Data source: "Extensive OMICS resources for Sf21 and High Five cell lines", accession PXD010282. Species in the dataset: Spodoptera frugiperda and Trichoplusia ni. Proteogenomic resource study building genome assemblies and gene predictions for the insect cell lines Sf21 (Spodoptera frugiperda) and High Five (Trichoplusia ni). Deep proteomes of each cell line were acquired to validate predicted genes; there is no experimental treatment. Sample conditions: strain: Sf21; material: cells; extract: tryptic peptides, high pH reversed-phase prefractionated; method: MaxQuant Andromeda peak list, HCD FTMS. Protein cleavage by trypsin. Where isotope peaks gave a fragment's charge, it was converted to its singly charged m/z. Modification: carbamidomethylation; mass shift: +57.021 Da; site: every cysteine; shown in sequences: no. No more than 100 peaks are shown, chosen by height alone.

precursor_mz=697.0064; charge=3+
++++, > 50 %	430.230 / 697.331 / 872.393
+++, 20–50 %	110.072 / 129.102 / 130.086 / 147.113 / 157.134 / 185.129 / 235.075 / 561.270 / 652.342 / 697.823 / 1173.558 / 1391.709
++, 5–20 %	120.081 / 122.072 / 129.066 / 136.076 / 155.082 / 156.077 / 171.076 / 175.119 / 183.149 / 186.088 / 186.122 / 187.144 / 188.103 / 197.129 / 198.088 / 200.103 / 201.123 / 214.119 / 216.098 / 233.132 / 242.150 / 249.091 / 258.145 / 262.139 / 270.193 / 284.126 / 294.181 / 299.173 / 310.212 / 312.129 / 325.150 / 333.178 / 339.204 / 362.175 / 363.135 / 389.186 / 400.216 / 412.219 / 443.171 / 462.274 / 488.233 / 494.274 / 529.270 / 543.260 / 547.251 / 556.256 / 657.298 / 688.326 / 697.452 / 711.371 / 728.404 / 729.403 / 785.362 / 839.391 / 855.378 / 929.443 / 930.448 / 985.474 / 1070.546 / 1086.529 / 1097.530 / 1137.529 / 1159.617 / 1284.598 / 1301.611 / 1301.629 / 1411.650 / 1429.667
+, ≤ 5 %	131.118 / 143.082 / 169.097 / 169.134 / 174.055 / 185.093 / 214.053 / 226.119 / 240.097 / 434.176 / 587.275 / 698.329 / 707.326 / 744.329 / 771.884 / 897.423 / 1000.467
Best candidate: LANTM(+15.99)LQQSTISSHMPGEK - 0.99
Mods: oxidation on M5
Elemental formula: C86H145N25O31S2
Bonds covered: 15 of 18
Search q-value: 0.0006
Order not shown by the fragments: L1-A2, S13-H14, G17-E18
Ion assignments:
* 110.072 = immonium H
* 129.102 = y1-18
* 130.086 = y1-17
* 147.113 = y1
* 155.082 = PG internal
* 157.134 = a2
* 185.129 = b2
* 186.088 = AN internal
* 188.103 = NT-28 internal
* 198.088 = NT-18 internal
* 201.123 = IS internal
* 216.098 = NT internal
* 242.150 = LQ internal
* 249.091 = TM(+15.99) internal
* 258.145 = y2-18
* 284.126 = PGE internal
* 299.173 = b3
* 312.129 = SSH internal
* 333.178 = y3
* 362.175 = TM(+15.99)L internal
* 363.135 = NTM(+15.99) internal
* 389.186 = M(+15.99)LQ internal
* 400.216 = b4
* 412.219 = y4-18
* 430.230 = y4
* 443.171 = SSHM internal
* 543.260 = y5-18
* 547.251 = b5
* 561.270 = y5
* 587.275 = y11^2
* 771.884 = y14^2
* 785.362 = y7
* 855.378 = y8-17
* 872.393 = y8
* 985.474 = y9
* 1086.529 = y10
* 1173.558 = y11
* 1284.598 = y12-17
* 1301.611 = y12
* 1411.650 = y13-18
* 1429.667 = y13